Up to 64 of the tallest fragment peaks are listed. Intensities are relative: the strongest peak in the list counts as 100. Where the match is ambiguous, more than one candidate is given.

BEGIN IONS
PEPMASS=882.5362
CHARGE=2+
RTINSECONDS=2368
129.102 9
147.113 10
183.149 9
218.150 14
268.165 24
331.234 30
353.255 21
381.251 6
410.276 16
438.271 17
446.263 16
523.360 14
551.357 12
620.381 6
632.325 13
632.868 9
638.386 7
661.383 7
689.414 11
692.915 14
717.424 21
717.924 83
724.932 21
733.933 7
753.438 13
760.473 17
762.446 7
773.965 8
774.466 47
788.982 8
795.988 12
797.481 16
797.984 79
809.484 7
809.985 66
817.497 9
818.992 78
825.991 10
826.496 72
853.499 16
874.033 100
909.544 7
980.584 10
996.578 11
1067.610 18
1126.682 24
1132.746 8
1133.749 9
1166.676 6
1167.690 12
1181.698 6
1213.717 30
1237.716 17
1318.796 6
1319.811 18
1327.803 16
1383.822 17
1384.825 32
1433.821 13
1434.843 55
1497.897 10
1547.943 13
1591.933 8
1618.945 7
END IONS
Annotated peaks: 147.113 = y1 +K, 218.150 = y2 +A, 331.234 = y3 +I, 446.263 = y4 +D, 632.325 = y6 +GE, 1126.682 = y10, 1213.717 = y11 +S, 1383.822 = y13 +GL, 797.481 = y15(2+) +PL, 825.991 = y16(2+) +G, 268.165 = b3 +IGP, 381.251 = b4 +L, 438.271 = b5 +G, 551.357 = b6 +L, 638.386 = b7 +S, 1132.746 = b11, 1318.796 = b13 +GE, 717.424 = b14(2+) +D, 773.965 = b15(2+) +I, 809.484 = b16(2+) +A, 129.102 = y1-H2O, 620.381 = b7-H2O, 353.255 = a4, 410.276 = a5, 523.360 = a6, 1133.749 = b11+i
Best candidate: IGPLGLSPK(me3)KVGEDIAK
Match probability: 0.45
Not ruled out: IGPLGLSPKK(me3)VGEDIAK (0.45)
Source protein: 60S ribosomal protein L12 (SMACR_04007, A0A8S8ZKE5)
Species: Sordaria macrospora
Neutral mass: 1763.058 Da

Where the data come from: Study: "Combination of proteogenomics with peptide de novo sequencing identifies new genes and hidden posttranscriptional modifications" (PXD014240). Source organism: Sordaria macrospora. The sample: strain: R19027 (wild type); genotype: wild type; genome: PRJNA391581; material: mycelium; time: 7 days; medium: BMM liquid medium; method: trypsin digestion, pH 8. Proteolysis: trypsin.